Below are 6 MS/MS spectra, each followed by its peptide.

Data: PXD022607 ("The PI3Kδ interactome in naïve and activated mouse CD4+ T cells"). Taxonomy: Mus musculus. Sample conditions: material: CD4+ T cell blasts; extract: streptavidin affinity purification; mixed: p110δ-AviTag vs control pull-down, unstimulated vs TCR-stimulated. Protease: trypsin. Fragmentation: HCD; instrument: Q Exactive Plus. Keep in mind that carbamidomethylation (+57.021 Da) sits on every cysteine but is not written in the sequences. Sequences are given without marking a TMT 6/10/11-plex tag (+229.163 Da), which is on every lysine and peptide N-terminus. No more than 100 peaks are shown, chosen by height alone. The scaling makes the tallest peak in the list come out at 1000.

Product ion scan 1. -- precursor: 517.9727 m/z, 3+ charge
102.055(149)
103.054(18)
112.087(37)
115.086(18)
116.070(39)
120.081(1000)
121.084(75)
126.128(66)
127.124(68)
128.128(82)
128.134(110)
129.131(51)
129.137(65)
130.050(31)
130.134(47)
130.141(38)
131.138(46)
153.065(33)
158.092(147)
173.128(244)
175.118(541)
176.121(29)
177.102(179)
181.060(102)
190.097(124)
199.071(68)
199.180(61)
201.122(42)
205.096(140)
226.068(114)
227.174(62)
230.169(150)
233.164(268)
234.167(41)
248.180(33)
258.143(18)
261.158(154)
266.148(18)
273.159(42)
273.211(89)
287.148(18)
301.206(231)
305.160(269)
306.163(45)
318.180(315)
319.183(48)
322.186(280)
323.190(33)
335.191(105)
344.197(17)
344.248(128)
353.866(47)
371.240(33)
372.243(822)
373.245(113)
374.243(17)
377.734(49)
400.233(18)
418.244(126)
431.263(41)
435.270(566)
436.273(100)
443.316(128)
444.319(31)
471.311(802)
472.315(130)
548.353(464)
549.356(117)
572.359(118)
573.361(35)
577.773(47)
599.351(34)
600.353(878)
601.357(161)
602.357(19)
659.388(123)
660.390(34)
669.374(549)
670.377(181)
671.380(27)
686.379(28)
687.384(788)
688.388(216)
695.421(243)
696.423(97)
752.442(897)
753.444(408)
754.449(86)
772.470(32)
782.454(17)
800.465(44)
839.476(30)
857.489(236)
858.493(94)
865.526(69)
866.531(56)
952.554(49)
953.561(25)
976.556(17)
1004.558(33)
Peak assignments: y1 at 175.118 | y2 at 322.186 | y3 at 435.270 | y4 at 548.353 | y5 at 695.421 | y6 at 752.442 | y7 at 865.526 | y8 at 952.554 | b1 at 301.206 | b2 at 372.243 | b3 at 471.311 | b4 at 600.353 | b5 at 687.384 | b6 at 800.465 | b7 at 857.489 | b8 at 1004.558 | y1-NH3 at 158.092 | y2-NH3 at 305.160 | y3-NH3 at 418.244 | b5-H2O at 669.374 | b6-H2O at 782.454 | b7-H2O at 839.476 | a1 at 273.211 | a2 at 344.248 | a3 at 443.316 | a4 at 572.359 | a5 at 659.388 | a6 at 772.470 | a8 at 976.556 | SL-CO internal at 173.128 | GF-CO internal at 177.102 | IL-CO internal at 199.180 | SL internal at 201.122 | GF internal at 205.096 | IL internal at 227.174 | FI-CO internal at 233.164 | SLG internal at 258.143 | FI internal at 261.158 | LGF internal at 318.180 | FIL internal at 374.243 | LGFI internal at 431.263 | imm(E) at 102.055 | imm(R-NH3) at 112.087 | imm(F) at 120.081 | intact tag at 230.169 | reporter at 126.128 | reporter at 127.124 | reporter at 128.128 | reporter at 128.134 | reporter at 129.131 | reporter at 129.137 | reporter at 130.134 | reporter at 130.141 | reporter at 131.138 | imm(F) iso1 at 121.084 | y1 iso1 at 176.121 | FI-CO internal iso1 at 234.167 | y2-NH3 iso1 at 306.163 | LGF internal iso1 at 319.183 | y2 iso1 at 323.190 | b2 iso1 at 373.245 | y3 iso1 at 436.273 | a3 iso1 at 444.319 | b3 iso1 at 472.315 | y4 iso1 at 549.356 | a4 iso1 at 573.361 | b4 iso1 at 601.357 | b4 iso2 at 602.357 | a5 iso1 at 660.390 | b5-H2O iso1 at 670.377 | b5-H2O iso2 at 671.380 | b5 iso1 at 688.388 | y5 iso1 at 696.423 | y6 iso1 at 753.444 | y6 iso2 at 754.449 | b7 iso1 at 858.493 | y7 iso1 at 866.531 | y8 iso1 at 953.561
Putative IDs:
1) AAVESLGFILFR (almost certain)

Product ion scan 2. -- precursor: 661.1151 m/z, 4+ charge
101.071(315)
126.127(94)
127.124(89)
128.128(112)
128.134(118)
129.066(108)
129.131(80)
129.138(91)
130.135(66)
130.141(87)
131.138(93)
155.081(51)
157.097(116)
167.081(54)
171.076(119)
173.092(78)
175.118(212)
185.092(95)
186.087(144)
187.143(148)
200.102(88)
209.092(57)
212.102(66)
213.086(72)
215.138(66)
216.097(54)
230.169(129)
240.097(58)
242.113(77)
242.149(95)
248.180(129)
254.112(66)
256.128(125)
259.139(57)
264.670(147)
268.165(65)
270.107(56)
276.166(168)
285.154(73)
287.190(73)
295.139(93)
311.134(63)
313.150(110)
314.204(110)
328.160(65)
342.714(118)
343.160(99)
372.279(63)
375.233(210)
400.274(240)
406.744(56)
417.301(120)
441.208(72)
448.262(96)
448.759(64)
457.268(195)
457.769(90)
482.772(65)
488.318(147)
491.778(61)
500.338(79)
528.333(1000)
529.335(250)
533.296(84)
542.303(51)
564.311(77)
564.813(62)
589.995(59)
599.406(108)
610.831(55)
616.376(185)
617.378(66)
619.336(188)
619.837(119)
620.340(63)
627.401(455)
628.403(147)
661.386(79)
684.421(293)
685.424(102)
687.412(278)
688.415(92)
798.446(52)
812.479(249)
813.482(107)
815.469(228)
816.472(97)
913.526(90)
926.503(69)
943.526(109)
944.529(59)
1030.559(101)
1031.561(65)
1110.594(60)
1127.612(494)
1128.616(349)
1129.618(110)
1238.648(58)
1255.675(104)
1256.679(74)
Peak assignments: y1 at 175.118 | y2 at 276.166 | y3 at 375.233 | y4 at 488.318 | y5 at 616.376 | y6 at 687.412 | y7 at 815.469 | y8 at 943.526 | y9 at 1030.559 | y10 at 1127.612 | y10(2+) at 564.311 | y11 at 1255.675 | b1 at 287.190 | b2 at 400.274 | b3 at 528.333 | b4 at 627.401 | b5 at 684.421 | b6 at 812.479 | b7 at 913.526 | y2-NH3 at 259.139 | y7-NH3 at 798.446 | y8-NH3 at 926.503 | y10-NH3 at 1110.594 | y11-NH3 at 1238.648 | y11-H2O(2+) at 619.336 | a2 at 372.279 | a3 at 500.338 | a4 at 599.406 | TA-H2O internal at 155.081 | VG internal at 157.097 | PS-H2O internal at 167.081 | TA internal at 173.092 | PS internal at 185.092 | GQ internal at 186.087 | TI-CO internal at 187.143 | QA internal at 200.102 | TI internal at 215.138 | SQ internal at 216.097 | LQ internal at 242.149 | QVG internal at 285.154 | QPS-H2O internal at 295.139 | QPS internal at 313.150 | IVT internal at 314.204 | QQA internal at 328.160 | QPSQ internal at 441.208 | imm(Q) at 101.071 | intact tag at 230.169 | reporter at 126.127 | reporter at 127.124 | reporter at 128.128 | reporter at 128.134 | reporter at 129.131 | reporter at 129.138 | reporter at 130.135 | reporter at 130.141 | reporter at 131.138 | b3 iso1 at 529.335 | y10(2+) iso1 at 564.813 | y5 iso1 at 617.378 | y11-H2O(2+) iso1 at 619.837 | y11-H2O(2+) iso2 at 620.340 | b4 iso1 at 628.403 | b5 iso1 at 685.424 | y6 iso1 at 688.415 | b6 iso1 at 813.482 | y7 iso1 at 816.472 | y8 iso1 at 944.529 | y9 iso1 at 1031.561 | y10 iso1 at 1128.616 | y10 iso2 at 1129.618 | y11 iso1 at 1256.679
Putative IDs:
1) GLQVGQTSTATIQPSQQAQIVTR (almost certain)

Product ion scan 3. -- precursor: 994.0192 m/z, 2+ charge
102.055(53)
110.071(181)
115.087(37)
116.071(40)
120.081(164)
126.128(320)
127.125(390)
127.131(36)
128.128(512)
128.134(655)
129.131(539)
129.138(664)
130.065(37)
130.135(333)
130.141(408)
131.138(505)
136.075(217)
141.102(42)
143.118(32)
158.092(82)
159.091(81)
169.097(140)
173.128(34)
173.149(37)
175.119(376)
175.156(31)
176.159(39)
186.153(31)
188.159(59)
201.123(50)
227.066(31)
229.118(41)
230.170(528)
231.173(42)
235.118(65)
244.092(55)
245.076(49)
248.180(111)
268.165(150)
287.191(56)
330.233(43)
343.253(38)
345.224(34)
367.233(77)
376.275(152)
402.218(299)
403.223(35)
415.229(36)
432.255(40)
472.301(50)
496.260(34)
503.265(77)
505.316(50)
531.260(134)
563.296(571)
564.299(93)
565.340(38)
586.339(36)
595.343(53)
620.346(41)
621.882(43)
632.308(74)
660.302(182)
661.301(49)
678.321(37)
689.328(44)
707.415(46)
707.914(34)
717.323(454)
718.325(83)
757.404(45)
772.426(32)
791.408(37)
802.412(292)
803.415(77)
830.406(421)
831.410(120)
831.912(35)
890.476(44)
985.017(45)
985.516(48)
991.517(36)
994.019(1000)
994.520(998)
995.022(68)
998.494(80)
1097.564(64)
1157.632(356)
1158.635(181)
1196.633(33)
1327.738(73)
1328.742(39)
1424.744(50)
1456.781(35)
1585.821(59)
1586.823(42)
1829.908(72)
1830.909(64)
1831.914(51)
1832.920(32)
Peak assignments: y1 at 175.119 | y3 at 345.224 | y4 at 432.255 | y5 at 563.296 | y6 at 678.321 | y7 at 791.408 | y8 at 890.476 | y11 at 1157.632 | y13 at 1327.738 | y14 at 1456.781 | y15 at 1585.821 | b1 at 287.191 | b2 at 402.218 | b3 at 531.260 | b4 at 660.302 | b5 at 717.323 | b6 at 830.406 | b8 at 998.494 | b9 at 1097.564 | b10 at 1196.633 | b12 at 1424.744 | y1-NH3 at 158.092 | y4-NH3 at 415.229 | a3 at 503.265 | a4 at 632.308 | a5 at 689.328 | a6 at 802.412 | prec-H2O(2+) at 985.017 | prec(2+) at 994.019 | PA-CO internal at 141.102 | PA internal at 169.097 | ID-CO internal at 201.123 | DE-H2O internal at 227.066 | ID internal at 229.118 | DE internal at 245.076 | GIP internal at 268.165 | PAVV internal at 367.233 | PAVVID internal at 595.343 | imm(E) at 102.055 | intact tag at 230.170 | reporter at 126.128 | reporter at 127.125 | reporter at 127.131 | reporter at 128.128 | reporter at 128.134 | reporter at 129.131 | reporter at 129.138 | reporter at 130.135 | reporter at 130.141 | reporter at 131.138 | intact tag iso1 at 231.173 | b2 iso1 at 403.223 | y5 iso1 at 564.299 | b4 iso1 at 661.301 | b5 iso1 at 718.325 | a6 iso1 at 803.415 | b6 iso1 at 831.410 | prec-H2O(2+) iso1 at 985.516 | prec(2+) iso1 at 994.520 | prec(2+) iso2 at 995.022 | y11 iso1 at 1158.635 | y13 iso1 at 1328.742 | y15 iso1 at 1586.823
Putative IDs:
1) GDEEGIPAVVIDMSGLR (almost certain)

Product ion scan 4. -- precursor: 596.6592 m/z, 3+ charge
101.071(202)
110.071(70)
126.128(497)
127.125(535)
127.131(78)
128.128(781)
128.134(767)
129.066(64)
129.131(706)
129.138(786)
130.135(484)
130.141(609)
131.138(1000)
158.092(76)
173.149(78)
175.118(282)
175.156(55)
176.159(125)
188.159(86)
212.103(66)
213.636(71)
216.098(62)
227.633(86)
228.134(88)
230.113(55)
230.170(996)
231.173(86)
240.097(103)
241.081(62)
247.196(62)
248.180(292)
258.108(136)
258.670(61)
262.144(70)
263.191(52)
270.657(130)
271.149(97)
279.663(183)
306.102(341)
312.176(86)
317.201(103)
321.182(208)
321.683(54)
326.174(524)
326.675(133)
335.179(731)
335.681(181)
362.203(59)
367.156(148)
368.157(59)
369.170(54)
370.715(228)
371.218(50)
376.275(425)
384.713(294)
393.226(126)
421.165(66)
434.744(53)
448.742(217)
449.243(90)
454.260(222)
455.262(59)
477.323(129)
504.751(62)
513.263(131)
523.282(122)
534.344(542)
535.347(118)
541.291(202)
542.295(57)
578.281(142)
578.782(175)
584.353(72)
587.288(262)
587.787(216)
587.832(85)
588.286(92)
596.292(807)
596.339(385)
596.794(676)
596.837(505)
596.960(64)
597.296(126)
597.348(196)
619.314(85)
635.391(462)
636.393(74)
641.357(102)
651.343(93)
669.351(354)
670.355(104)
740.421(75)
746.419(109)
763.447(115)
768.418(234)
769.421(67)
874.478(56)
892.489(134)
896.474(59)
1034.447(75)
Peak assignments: y1 at 376.275 | y2 at 477.323 | y3 at 534.344 | y4 at 635.391 | y5 at 763.447 | y6 at 892.489 | b1 at 317.201 | b2 at 454.260 | b2(2+) at 227.633 | b3 at 541.291 | b3(2+) at 271.149 | b4 at 669.351 | b4(2+) at 335.179 | b5 at 768.418 | b5(2+) at 384.713 | b6 at 896.474 | b6(2+) at 448.742 | b7(2+) at 513.263 | y3-H2O(2+) at 258.670 | y5-NH3 at 746.419 | y6-H2O at 874.478 | b3-H2O at 523.282 | b3-H2O(2+) at 262.144 | b4-H2O at 651.343 | b4-H2O(2+) at 326.174 | b7-NH3(2+) at 504.751 | a4 at 641.357 | a5 at 740.421 | QT-H2O internal at 212.103 | SQ internal at 216.098 | QV internal at 228.134 | QT internal at 230.113 | QE-H2O internal at 240.097 | QE internal at 258.108 | imm(Q) at 101.071 | imm(H) at 110.071 | intact tag at 230.170 | reporter at 126.128 | reporter at 127.125 | reporter at 127.131 | reporter at 128.128 | reporter at 128.134 | reporter at 129.131 | reporter at 129.138 | reporter at 130.135 | reporter at 130.141 | reporter at 131.138 | intact tag iso1 at 231.173 | b4-H2O(2+) iso1 at 326.675 | b4(2+) iso1 at 335.681 | b6(2+) iso1 at 449.243 | b2 iso1 at 455.262 | y3 iso1 at 535.347 | b3 iso1 at 542.295 | y4 iso1 at 636.393 | b4 iso1 at 670.355 | b5 iso1 at 769.421
Putative IDs:
1) SHSQVQEQTGTK (almost certain)

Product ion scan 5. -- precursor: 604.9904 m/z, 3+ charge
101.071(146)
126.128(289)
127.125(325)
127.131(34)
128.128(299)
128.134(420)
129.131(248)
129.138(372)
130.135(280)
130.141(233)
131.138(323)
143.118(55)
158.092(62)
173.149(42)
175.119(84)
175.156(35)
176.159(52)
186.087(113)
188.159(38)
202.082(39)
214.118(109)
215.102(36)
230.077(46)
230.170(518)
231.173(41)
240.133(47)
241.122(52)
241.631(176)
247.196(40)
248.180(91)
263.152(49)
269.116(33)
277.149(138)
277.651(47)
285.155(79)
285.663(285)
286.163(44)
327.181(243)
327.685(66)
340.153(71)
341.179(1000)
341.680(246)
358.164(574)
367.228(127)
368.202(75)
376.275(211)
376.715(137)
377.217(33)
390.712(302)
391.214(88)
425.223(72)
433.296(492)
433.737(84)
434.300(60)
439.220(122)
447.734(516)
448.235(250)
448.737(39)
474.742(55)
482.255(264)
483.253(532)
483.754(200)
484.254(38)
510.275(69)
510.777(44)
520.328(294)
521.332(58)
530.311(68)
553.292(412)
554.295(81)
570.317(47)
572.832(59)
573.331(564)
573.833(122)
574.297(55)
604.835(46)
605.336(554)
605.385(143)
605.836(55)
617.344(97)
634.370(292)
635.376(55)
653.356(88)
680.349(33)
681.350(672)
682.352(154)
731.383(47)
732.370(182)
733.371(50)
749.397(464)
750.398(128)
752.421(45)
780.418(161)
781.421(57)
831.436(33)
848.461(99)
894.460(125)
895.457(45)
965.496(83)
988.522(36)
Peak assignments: y1 at 376.275 | y2 at 433.296 | y3 at 520.328 | y4 at 634.370 | y5 at 749.397 | y6 at 848.461 | b1 at 367.228 | b2 at 482.255 | b2(2+) at 241.631 | b3 at 553.292 | b3(2+) at 277.149 | b4 at 681.350 | b4(2+) at 341.179 | b5 at 780.418 | b5(2+) at 390.712 | b6 at 894.460 | b6(2+) at 447.734 | b7 at 965.496 | b7(2+) at 483.253 | y4-NH3 at 617.344 | y5-H2O at 731.383 | y5-NH3 at 732.370 | y6-NH3 at 831.436 | b6-NH3(2+) at 439.220 | b7-NH3(2+) at 474.742 | a4 at 653.356 | a5 at 752.421 | NA-CO internal at 158.092 | NA internal at 186.087 | NS internal at 202.082 | VN internal at 214.118 | VD internal at 215.102 | DN internal at 230.077 | VNA internal at 285.155 | imm(Q) at 101.071 | intact tag at 230.170 | reporter at 126.128 | reporter at 127.125 | reporter at 127.131 | reporter at 128.128 | reporter at 128.134 | reporter at 129.131 | reporter at 129.138 | reporter at 130.135 | reporter at 130.141 | reporter at 131.138 | intact tag iso1 at 231.173 | b3(2+) iso1 at 277.651 | b4(2+) iso1 at 341.680 | b5(2+) iso1 at 391.214 | y2 iso1 at 434.300 | b6(2+) iso1 at 448.235 | b6(2+) iso2 at 448.737 | b7(2+) iso1 at 483.754 | b7(2+) iso2 at 484.254 | y3 iso1 at 521.332 | b3 iso1 at 554.295 | y4 iso1 at 635.376 | b4 iso1 at 682.352 | y5-NH3 iso1 at 733.371 | y5 iso1 at 750.398 | b5 iso1 at 781.421 | b6 iso1 at 895.457
Putative IDs:
1) HDAQVNAVDNSGK (almost certain)

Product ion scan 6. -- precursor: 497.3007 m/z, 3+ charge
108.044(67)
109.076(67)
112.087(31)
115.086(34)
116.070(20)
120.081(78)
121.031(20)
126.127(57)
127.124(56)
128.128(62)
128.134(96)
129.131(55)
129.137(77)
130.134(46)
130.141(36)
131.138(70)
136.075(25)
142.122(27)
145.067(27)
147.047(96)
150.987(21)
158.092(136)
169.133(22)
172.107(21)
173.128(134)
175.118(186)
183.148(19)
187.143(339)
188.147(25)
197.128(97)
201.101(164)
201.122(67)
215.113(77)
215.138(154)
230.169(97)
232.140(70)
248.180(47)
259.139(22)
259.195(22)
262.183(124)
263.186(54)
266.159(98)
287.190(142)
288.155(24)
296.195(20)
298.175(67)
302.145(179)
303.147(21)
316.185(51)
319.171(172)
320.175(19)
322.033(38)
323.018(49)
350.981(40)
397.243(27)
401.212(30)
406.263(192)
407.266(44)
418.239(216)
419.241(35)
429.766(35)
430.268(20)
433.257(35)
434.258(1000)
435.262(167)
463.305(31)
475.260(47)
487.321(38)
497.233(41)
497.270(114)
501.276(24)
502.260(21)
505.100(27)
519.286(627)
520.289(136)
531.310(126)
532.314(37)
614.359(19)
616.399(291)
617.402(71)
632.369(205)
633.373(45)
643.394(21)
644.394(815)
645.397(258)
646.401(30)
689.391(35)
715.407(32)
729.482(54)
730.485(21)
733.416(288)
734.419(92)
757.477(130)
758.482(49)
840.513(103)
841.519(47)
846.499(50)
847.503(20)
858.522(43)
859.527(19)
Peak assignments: y1 at 175.118 | y2 at 232.140 | y3 at 319.171 | y4 at 418.239 | y5 at 519.286 | y6 at 632.369 | y7 at 733.416 | y8 at 846.499 | b1 at 287.190 | b2 at 434.258 | b3 at 531.310 | b4 at 644.394 | b5 at 757.477 | b6 at 858.522 | y1-NH3 at 158.092 | y2-NH3 at 215.113 | y3-NH3 at 302.145 | y4-NH3 at 401.212 | y5-H2O at 501.276 | y5-NH3 at 502.260 | y6-H2O at 614.359 | y7-H2O at 715.407 | b6-H2O at 840.513 | a1 at 259.195 | a2 at 406.263 | a4 at 616.399 | a5 at 729.482 | TV-CO internal at 173.128 | IT-CO internal at 187.143 | IT-H2O internal at 197.128 | TV internal at 201.122 | IT internal at 215.138 | TVS internal at 288.155 | TIT-H2O internal at 298.175 | TIT internal at 316.185 | imm(R-NH3) at 112.087 | imm(F) at 120.081 | intact tag at 230.169 | reporter at 126.127 | reporter at 127.124 | reporter at 128.128 | reporter at 128.134 | reporter at 129.131 | reporter at 129.137 | reporter at 130.134 | reporter at 130.141 | reporter at 131.138 | IT-CO internal iso1 at 188.147 | y3-NH3 iso1 at 303.147 | y3 iso1 at 320.175 | a2 iso1 at 407.266 | y4 iso1 at 419.241 | b2 iso1 at 435.262 | y5 iso1 at 520.289 | b3 iso1 at 532.314 | a4 iso1 at 617.402 | y6 iso1 at 633.373 | b4 iso1 at 645.397 | b4 iso2 at 646.401 | a5 iso1 at 730.485 | y7 iso1 at 734.419 | b5 iso1 at 758.482 | b6-H2O iso1 at 841.519 | y8 iso1 at 847.503 | b6 iso1 at 859.527
Putative IDs:
1) GFPLITITVSGR (almost certain)